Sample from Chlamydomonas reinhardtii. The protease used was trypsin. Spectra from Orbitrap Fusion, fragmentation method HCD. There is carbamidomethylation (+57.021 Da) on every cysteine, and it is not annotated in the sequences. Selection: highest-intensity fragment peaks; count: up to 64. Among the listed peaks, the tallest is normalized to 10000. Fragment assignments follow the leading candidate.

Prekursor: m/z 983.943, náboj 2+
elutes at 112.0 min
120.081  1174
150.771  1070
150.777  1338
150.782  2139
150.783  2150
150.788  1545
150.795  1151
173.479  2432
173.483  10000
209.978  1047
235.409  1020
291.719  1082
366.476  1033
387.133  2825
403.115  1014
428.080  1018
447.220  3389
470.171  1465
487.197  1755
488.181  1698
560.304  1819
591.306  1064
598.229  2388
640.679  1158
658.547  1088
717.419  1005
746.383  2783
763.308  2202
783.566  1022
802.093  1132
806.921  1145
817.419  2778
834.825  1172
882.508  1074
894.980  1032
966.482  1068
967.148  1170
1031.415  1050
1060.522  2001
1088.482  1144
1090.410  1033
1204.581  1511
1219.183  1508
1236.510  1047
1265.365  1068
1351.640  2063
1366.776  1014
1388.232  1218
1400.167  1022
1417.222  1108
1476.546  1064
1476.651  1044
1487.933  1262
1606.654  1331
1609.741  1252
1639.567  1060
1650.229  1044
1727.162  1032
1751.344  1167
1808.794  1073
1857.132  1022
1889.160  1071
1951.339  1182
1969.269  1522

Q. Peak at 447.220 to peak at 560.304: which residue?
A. The two peaks differ by 113.084; this matches leucine or isoleucine (L/I), residue mass 113.084.

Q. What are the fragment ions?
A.
- 447.220: y4
- 560.304: y5 +L
- 746.383: y6 +W
- 817.419: y7 +A
- 1060.522: y9 +GW
- 1204.581: y11 +GS
- 1351.640: y12 +F
- 387.133: b4
- 488.181: b5 +T
- 763.308: b7 +QF
- 470.171: b5-H2O
- 598.229: b6-H2O
- 120.081: F immonium

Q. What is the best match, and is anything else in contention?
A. (pyro)-QAGM(ox)TQFGSGWAWLNADK 0.99

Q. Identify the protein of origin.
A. Superoxide dismutase (Q42683), residues 150 to 167 (not unique: other genes encoding it, 1).